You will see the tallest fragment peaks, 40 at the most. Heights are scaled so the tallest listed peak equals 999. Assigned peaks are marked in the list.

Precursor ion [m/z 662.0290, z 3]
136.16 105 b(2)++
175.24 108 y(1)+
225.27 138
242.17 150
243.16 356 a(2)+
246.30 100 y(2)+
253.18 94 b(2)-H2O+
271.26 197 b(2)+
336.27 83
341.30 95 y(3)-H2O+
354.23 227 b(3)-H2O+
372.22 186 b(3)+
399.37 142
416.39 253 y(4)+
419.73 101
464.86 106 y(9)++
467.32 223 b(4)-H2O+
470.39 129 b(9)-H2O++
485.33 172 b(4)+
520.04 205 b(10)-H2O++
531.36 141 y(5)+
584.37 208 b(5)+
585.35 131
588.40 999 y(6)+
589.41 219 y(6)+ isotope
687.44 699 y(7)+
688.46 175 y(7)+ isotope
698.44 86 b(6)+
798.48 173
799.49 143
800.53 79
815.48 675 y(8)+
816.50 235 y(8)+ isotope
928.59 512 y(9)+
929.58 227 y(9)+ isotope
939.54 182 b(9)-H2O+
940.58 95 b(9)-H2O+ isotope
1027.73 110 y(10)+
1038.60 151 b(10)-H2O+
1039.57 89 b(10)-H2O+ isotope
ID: (ac)-EVTIVNTGTVLQVGDGIAR [fair]
Neutral mass: 1983.065 Da

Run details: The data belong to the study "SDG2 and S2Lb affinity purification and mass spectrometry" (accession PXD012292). Derived from Arabidopsis thaliana. Recorded for this sample: material: seedlings; time: 10 days old. Digestion protease: trypsin. Instrument of acquisition: Orbitrap Fusion. Fragments were measured at unit resolution, so match them within 0.5 m/z.